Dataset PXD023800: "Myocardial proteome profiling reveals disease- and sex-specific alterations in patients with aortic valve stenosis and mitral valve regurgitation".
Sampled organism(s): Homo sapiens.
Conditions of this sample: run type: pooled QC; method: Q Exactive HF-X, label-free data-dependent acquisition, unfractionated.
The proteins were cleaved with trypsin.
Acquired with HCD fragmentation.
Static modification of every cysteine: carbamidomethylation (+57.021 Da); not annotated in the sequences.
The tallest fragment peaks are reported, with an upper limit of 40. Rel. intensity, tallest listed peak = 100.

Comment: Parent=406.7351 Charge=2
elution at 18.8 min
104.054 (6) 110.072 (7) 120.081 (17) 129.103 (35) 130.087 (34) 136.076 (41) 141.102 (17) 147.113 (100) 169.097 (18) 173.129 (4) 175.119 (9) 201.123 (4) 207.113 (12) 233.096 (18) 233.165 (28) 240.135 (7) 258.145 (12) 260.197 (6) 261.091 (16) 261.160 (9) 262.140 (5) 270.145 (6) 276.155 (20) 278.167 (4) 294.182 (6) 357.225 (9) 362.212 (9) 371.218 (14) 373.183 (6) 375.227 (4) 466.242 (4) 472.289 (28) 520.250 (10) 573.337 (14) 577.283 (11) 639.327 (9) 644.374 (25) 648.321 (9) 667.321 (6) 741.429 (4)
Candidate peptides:
1) APATPVTR - very high, 98%
Mods: none
Calculated monoisotopic mass: 811.4552 Da
Precursor error: +0.5 ppm
Backbone bonds with an ion: 5 of 7
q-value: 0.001
Fragment matches: 141.102 = a2, 169.097 = b2, 175.119 = y1, 240.135 = b3, 270.145 = int PAT, 278.167 = y5-H2O^2, 357.225 = y3-H2O, 362.212 = y7-H2O^2, 371.218 = y7^2, 472.289 = y4, 573.337 = y5, 644.374 = y6, 741.429 = y7